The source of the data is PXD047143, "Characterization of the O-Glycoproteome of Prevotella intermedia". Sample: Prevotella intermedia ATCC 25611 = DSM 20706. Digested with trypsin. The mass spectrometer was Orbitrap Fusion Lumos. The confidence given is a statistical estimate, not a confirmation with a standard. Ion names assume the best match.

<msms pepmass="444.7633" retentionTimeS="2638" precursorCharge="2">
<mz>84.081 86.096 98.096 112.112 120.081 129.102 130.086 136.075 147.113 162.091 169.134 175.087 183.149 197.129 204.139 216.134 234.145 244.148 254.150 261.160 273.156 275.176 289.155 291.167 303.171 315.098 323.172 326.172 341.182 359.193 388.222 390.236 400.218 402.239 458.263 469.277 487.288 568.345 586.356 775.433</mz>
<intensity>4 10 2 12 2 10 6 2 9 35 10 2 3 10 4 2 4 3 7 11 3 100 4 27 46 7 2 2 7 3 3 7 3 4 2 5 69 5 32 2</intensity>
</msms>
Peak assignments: no ion series assigned
Candidate sequences: not identified